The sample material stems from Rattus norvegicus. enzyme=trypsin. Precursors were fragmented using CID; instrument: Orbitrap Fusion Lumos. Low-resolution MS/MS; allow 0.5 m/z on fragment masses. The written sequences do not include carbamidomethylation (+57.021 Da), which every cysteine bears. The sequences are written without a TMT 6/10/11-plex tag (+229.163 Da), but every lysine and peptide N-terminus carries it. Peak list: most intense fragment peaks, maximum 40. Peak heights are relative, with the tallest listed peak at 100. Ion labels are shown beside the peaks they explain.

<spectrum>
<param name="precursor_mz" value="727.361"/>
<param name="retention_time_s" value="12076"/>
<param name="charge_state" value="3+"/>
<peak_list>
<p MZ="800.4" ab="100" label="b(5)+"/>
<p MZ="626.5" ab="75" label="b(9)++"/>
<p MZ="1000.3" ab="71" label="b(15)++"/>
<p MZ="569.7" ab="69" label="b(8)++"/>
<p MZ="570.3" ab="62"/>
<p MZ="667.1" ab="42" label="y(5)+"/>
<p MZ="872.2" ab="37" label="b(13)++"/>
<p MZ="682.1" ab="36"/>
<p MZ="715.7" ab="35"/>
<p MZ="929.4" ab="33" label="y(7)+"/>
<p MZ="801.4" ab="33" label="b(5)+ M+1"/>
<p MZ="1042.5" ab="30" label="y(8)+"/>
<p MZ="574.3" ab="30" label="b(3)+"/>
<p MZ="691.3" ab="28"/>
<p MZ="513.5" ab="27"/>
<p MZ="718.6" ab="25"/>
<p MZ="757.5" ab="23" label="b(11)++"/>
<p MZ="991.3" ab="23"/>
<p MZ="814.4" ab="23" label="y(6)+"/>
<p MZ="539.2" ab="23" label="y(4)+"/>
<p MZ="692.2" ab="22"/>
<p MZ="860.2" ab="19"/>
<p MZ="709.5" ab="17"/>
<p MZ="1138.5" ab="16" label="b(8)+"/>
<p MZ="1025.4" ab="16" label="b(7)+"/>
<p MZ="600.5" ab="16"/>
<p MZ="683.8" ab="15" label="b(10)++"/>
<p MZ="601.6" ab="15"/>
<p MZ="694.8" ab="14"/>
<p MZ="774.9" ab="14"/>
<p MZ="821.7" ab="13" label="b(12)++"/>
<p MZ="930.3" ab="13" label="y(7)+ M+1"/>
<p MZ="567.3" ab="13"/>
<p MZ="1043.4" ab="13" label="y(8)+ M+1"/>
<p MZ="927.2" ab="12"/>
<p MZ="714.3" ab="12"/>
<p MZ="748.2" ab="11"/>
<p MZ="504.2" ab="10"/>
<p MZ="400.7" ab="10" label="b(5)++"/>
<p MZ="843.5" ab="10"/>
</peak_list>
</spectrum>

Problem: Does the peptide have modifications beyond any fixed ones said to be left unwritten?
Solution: No, none to report.

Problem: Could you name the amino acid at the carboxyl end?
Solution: Tyrosine, written Y.

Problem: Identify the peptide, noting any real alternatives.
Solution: QSEPEPQILDFQTQQY (0.99)

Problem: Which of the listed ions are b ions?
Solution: b3, b5, b7, b8, b9, b10, b11, b12, b13 and b15.

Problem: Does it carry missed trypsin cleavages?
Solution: Missed cleavages: none.